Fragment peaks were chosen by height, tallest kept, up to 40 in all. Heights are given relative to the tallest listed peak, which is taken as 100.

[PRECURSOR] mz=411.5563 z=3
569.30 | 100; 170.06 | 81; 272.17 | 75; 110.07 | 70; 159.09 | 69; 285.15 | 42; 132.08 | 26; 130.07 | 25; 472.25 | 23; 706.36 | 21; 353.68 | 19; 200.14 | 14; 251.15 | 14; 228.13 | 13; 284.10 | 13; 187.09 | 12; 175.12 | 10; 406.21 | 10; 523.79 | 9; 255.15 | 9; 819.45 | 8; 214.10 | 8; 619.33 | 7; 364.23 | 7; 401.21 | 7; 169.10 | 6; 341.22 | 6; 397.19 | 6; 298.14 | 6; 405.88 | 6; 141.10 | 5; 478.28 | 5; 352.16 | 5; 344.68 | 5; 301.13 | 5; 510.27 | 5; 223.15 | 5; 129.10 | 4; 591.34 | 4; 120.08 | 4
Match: WNLLHPAEPR - firm
PTMs: none
Chemical formula: C57H85N17O14
Calculated monoisotopic mass: 1231.6462 Da
Precursor mass error: +0.7 ppm
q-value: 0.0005
Protein: Pyruvate dehydrogenase E1 component (C7S16_1347, A0AAW9D3Y3)
Residues: 785-794
Precursor neutral mass: 1231.647 Da
Residues the ladder does not order: none
Assignments: imm(H) 110.07, int. PA-CO 141.10, imm(W) 159.09, int. PA 169.10, y1 175.12, int. NL-CO 200.14, int. LH-CO 223.15, int. NL 228.13, int. LH 251.15, y2-NH3 255.15, y2 272.17, b2-NH3 284.10, y5 2+ 285.15, int. PAE 298.14, b2 301.13, int. NLL 341.22, y6-H2O 2+ 344.68, y6 2+ 353.68, int. LLH 364.23, b3-NH3 397.19, y3 401.21, precursor-NH3 3+ 405.88, y4 472.25, int. NLLH 478.28, b4-NH3 510.27, y9 2+ 523.79, y5 569.30, y6 706.36, y7 819.45

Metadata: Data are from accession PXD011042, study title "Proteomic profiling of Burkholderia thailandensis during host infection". The study covers Homo sapiens and Burkholderia thailandensis. The sample: extract: total lysate (input); fraction: gel band 9. Digestion enzyme: trypsin. Data acquired on Q Exactive.